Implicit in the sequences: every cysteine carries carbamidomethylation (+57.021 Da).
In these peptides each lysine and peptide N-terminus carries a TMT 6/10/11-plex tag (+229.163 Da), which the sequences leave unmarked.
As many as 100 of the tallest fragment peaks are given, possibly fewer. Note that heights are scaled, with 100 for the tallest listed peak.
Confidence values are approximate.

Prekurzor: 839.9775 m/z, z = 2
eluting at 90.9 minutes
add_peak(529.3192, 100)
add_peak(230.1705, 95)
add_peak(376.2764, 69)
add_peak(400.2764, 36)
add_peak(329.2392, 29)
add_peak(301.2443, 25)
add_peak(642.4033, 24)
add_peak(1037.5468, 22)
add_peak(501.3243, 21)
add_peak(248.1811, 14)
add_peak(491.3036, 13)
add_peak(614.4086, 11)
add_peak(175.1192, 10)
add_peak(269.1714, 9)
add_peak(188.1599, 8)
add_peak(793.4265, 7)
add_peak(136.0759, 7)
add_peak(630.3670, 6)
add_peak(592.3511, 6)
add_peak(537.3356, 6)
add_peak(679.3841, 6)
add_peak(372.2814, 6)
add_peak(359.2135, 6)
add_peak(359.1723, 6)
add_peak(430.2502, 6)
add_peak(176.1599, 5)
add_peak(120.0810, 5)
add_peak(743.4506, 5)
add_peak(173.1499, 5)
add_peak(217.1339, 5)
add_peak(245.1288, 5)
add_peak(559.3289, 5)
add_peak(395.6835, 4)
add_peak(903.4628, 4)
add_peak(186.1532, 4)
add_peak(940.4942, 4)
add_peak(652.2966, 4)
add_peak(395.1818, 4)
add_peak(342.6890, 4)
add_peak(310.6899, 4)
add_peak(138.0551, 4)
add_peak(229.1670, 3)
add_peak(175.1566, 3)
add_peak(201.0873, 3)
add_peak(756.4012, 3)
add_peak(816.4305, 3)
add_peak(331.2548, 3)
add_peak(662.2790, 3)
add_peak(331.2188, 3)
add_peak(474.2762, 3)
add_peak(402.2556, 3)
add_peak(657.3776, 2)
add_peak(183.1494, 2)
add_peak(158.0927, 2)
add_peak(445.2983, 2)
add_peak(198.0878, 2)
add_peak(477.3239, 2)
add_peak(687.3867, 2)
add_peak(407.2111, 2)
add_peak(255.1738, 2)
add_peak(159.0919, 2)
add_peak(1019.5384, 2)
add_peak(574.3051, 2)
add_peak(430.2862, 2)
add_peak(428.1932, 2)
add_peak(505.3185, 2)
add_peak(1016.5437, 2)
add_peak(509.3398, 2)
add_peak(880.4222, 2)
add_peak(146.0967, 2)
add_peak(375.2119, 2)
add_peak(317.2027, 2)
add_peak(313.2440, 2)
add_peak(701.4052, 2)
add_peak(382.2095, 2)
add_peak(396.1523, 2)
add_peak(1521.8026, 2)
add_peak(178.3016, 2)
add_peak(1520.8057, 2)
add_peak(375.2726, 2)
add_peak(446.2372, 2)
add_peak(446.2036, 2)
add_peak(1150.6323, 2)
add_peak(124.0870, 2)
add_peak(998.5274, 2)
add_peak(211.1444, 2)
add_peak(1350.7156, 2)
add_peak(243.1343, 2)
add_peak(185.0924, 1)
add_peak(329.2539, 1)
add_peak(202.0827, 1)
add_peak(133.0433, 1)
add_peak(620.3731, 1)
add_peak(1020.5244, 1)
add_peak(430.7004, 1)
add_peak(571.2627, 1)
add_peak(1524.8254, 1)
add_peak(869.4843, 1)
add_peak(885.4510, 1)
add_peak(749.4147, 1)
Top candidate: VAEIPFNSTN[+0.9840]K - 0.99
Mods: deamidation on N10 | Monoisotopic mass: 1677.9343 Da | Precursor mass error: +3.6 ppm | Explained intensity: 71% | Backbone bonds with an ion: 10 of 10 | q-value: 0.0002 | Neutral mass: 1677.940 Da
Annotation: imm(F) at 120.0810; internal IP-CO at 183.1494; internal AE at 201.0873; internal NS at 202.0827; internal IP at 211.1444; internal PF-CO at 217.1339; whole tag at 230.1705; internal EI at 243.1343; internal PF at 245.1288; a1+ at 301.2443; b1+ at 329.2392; internal PFN at 359.1723; a2+ at 372.2814; y1+ at 376.2764; b2+ at 400.2764; internal PFNS at 446.2036; y2-NH3+ at 474.2762; y2+ at 491.3036; a3+ at 501.3243; b3+ at 529.3192; y3+ at 592.3511; a4+ at 614.4086; b4+ at 642.4033; internal PFNSTN[+0.9840] at 662.2790; y4+ at 679.3841; y5+ at 793.4265; y6+ at 940.4942; y7-H2O+ at 1019.5384; y7-NH3+ at 1020.5244; y7+ at 1037.5468; y8+ at 1150.6323; y10+ at 1350.7156

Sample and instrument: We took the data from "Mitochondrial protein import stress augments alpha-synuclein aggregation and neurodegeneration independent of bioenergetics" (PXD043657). The sample was obtained from Mus musculus. Sample details: material: spinal cord, Triton X-100 insoluble fraction; extract: 0.5% Triton X-100 insoluble fraction. The protease used was trypsin. Analysis was carried out on Orbitrap Fusion Lumos.